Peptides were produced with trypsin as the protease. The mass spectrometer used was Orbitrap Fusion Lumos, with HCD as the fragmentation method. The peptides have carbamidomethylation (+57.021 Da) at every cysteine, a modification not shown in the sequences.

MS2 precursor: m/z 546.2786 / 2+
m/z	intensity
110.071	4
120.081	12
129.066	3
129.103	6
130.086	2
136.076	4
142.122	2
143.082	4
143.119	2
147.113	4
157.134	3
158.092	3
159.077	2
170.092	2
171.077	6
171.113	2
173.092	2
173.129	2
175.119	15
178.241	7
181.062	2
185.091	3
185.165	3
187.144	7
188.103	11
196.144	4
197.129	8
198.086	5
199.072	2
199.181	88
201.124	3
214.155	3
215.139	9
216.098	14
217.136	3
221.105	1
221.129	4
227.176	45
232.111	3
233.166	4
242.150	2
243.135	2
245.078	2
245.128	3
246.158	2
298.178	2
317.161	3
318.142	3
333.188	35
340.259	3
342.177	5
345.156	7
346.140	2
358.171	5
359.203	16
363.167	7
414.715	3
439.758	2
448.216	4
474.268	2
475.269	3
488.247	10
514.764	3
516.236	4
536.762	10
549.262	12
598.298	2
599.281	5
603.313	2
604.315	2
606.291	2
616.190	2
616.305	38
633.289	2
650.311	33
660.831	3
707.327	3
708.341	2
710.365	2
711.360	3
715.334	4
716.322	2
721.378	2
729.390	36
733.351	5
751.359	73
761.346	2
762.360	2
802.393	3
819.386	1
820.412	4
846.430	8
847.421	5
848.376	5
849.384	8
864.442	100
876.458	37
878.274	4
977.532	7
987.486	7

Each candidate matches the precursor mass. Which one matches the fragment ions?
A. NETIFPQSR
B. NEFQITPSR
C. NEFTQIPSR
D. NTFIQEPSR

D (NTFIQEPSR).

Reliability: very high
Fragment assignments: y5 = 616.305, y7 = 876.458, y6 = 729.390, y3 = 359.203, y1 = 175.119, b2 = 216.098, F immonium = 120.081, a2 = 188.103, y4 = 488.247, b3 = 363.167, b3-H2O = 345.156, y5-NH3 = 599.281, b6 = 733.351, b2-H2O = 198.086, y3-NH3 = 342.177, b6-H2O = 715.334, y1-NH3 = 158.092, b5 = 604.315, b2-NH3 = 199.072, y5-H2O = 598.298, b6-NH3 = 716.322, b3-NH3 = 346.140